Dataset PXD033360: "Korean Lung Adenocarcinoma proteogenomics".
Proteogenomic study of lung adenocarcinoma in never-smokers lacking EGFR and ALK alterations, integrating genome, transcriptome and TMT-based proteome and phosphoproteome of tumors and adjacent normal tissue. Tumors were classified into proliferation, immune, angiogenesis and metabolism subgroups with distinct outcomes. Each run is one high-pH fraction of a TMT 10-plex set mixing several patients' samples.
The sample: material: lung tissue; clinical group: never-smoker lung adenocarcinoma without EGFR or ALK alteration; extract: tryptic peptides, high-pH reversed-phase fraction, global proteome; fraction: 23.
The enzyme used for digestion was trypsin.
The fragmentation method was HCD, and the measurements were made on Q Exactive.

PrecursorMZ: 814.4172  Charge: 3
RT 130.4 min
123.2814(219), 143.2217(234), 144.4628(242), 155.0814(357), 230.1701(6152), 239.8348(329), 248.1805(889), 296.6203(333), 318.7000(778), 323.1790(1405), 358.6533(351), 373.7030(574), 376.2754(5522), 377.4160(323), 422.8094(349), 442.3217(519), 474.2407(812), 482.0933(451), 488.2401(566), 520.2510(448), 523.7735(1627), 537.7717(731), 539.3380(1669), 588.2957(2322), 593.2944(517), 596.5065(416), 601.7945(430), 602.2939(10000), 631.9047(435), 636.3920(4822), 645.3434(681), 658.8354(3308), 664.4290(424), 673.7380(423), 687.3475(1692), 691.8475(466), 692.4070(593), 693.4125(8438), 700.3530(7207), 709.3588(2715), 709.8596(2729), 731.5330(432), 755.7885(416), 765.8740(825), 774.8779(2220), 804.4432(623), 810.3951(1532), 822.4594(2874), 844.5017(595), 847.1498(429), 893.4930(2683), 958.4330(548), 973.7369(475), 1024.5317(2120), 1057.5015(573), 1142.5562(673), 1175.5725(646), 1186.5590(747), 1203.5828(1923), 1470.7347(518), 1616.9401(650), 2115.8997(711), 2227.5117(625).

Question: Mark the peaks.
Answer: 376.2754 [y1] | 539.3380 [y2] | 636.3920 [y3] | 318.7000 [y3(2+)] | 693.4125 [y4] | 822.4594 [y5] | 893.4930 [y6] | 1024.5317 [y7] | 323.1790 [b4(2+)] | 488.2401 [b7(2+)] | 537.7717 [b8(2+)] | 1203.5828 [b9] | 602.2939 [b9(2+)] | 658.8354 [b10(2+)] | 709.3588 [b11(2+)] | 774.8779 [b12(2+)] | 810.3951 [b13(2+)] | 804.4432 [y5-H2O] | 958.4330 [b7-NH3] | 1057.5015 [b8-NH3] | 1186.5590 [b9-NH3] | 700.3530 [b11-H2O(2+)] | 765.8740 [b12-H2O(2+)] | 155.0814 [int(GP)] | 230.1701 [cleaved tag] | 709.8596 [b11(2+)+i]

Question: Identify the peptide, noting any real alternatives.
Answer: [TMT6plex]-SGRDENSVELTMAEGPYK[TMT6plex]
ID confidence: 0.99